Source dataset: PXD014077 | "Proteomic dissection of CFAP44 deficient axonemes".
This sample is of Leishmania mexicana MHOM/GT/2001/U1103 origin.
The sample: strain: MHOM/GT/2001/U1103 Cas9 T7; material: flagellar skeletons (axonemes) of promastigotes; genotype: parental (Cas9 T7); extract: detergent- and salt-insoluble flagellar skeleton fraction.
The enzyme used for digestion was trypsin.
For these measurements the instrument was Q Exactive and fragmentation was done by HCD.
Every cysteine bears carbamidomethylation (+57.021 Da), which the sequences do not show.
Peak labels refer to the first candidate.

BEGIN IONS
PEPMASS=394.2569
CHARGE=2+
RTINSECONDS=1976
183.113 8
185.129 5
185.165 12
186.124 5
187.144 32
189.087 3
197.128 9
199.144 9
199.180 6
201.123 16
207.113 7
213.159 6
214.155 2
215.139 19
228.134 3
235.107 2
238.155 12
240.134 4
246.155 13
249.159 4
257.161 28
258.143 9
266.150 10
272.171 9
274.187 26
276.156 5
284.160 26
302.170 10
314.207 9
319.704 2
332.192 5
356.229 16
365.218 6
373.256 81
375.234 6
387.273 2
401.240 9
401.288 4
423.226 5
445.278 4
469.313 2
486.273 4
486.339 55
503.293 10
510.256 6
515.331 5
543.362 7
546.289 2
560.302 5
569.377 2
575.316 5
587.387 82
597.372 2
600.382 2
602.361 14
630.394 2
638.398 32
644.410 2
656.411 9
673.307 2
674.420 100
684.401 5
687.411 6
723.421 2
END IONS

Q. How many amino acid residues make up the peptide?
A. Residue count: 7.

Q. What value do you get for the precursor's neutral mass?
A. From (m/z − 1.00728) × 2 we get 786.499 Da.

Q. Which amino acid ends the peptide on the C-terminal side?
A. R = arginine.

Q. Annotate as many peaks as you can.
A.
y2 +VR	274.187
y3 +V	373.256
y4 +I	486.339
y5 +T	587.387
y6 +S	674.420
b2 +LS	201.123
b3 +T	302.170
y2-NH3	257.161
y3-NH3	356.229
y4-NH3	469.313
y5-H2O	569.377
y6-H2O	656.411
b2-H2O	183.113
b3-H2O	284.160
int. IV-CO	185.165
int. TI-CO	187.144
int. ST	189.087
int. TI-H2O	197.128
int. VV	199.144
int. IV	213.159
int. TI	215.139
int. TIV	314.207
int. STIV	401.240

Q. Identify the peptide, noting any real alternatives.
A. LSTIVVR
Reliability: 99%